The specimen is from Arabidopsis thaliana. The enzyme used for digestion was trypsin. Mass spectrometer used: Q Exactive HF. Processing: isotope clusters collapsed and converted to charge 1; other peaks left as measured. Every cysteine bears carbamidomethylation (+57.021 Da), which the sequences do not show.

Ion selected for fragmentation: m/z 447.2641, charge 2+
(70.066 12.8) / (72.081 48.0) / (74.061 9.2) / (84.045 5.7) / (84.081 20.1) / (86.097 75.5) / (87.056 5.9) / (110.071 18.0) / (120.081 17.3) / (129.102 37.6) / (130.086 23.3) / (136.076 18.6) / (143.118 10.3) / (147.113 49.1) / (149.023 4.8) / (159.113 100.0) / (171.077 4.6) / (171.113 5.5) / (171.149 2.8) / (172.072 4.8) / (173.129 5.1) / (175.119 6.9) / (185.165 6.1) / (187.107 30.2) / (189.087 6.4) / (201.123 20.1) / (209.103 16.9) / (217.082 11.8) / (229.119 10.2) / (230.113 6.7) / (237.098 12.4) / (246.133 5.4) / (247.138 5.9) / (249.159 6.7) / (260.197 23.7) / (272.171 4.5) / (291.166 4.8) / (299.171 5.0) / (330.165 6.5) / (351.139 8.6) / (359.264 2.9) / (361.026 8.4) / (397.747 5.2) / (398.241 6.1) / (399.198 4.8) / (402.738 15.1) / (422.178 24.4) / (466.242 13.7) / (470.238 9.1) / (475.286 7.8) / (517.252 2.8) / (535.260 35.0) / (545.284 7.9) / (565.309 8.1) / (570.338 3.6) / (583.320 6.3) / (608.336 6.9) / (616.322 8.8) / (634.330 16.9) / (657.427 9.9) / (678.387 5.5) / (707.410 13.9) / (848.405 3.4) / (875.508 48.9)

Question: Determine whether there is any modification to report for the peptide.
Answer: Yes, the peptide carries formylation on the N-terminus.

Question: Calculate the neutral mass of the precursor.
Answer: 892.514 Da. Working: subtract the proton mass 1.00728 from the m/z, then multiply by 2.

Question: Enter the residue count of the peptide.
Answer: The peptide is 8 residues long.

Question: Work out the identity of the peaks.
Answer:
immonium L/I: 86.097
y1: 147.113
immonium V: 72.081
y1-H2O: 129.102
b5: 535.260
b4: 422.178
y2: 260.197
y1-NH3: 130.086
immonium K-NH3: 84.081
immonium H: 110.071
b6: 634.330
a2: 209.103
b2: 237.098
y6: 657.427
b6-H2O: 616.322
b3: 351.139
int(NALV): 398.241
immonium N: 87.056
y7 2+: 397.747
int(NAL): 299.171
y3: 359.264
b5-H2O: 517.252

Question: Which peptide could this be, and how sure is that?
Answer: (+27.99)-AHNALVLK
Estimated confidence: high

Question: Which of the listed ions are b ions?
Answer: b2, b3, b4, b5 and b6.

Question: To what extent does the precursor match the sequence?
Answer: We calculate m/z 447.2638, so the error is +0.7 ppm.

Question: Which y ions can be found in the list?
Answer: y1, y2, y3, y6 and y7.